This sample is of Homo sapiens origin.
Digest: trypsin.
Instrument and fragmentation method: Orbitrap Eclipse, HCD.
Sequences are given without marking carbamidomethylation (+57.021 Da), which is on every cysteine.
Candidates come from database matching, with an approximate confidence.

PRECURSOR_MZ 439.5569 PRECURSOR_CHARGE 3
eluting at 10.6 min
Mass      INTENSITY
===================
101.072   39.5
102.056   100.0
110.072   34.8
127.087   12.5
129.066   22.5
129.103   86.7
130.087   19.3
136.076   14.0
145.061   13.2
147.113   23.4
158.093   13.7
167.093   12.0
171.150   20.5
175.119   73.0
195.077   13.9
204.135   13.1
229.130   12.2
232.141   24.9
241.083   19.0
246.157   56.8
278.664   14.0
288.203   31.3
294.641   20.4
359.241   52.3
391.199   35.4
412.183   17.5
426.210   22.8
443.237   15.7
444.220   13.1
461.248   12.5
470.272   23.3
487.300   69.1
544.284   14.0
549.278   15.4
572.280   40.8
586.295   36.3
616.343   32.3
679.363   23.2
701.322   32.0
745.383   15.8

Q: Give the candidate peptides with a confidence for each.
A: ERASQEEQIAR
Reliability: almost certain, 99%

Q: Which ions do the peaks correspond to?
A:
101.072 imm. Q
102.056 a1
158.093 y1-NH3
175.119 y1
229.130 y2-NH3
246.157 y2
359.241 y3
426.210 b4-H2O
443.237 int(RASQ)
444.220 b4
470.272 y4-NH3
487.300 y4
544.284 a5
572.280 b5
616.343 y5
701.322 b6
745.383 y6